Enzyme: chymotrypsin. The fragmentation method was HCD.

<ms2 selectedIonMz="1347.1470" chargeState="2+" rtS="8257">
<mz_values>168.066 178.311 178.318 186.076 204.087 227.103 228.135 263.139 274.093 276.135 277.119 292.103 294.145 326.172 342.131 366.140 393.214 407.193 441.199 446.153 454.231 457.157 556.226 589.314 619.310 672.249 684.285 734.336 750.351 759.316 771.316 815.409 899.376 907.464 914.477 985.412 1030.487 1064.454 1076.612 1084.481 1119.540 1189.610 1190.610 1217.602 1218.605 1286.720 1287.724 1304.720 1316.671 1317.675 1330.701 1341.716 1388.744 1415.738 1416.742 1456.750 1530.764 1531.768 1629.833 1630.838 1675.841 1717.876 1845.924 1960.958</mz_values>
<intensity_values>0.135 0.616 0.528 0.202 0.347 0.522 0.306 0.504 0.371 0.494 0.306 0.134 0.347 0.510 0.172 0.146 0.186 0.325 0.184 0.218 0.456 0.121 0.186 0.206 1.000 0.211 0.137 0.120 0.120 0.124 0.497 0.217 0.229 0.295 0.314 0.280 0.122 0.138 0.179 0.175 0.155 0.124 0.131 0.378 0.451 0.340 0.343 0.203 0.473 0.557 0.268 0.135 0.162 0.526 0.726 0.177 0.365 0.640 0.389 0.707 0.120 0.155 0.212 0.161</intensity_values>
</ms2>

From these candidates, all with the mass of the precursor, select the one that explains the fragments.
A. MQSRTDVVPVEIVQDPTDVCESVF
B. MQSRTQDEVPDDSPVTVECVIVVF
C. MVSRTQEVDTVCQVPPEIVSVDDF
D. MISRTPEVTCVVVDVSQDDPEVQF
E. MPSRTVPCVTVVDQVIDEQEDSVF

Chosen: D (MISRTPEVTCVVVDVSQDDPEVQF).

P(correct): 99%
Interpreted peaks: y2-H2O 276.135; y2-NH3 277.119; y2 294.145; int. PEV 326.172; int. DPE 342.131; y3 393.214; int. DPEV 441.199; int. SQDD 446.153; int. PEVQ 454.231; int. DDPE 457.157; b5 589.314; y5 619.310; y6 734.336; b7 815.409; b8 914.477; y9 1064.454; a11 1189.610; a11 13C 1190.610; b11 1217.602; b11 13C 1218.605; b12 1316.671; b12 13C 1317.675; b13 1415.738; b13 13C 1416.742; b14 1530.764; b14 13C 1531.768; b15 1629.833; b15 13C 1630.838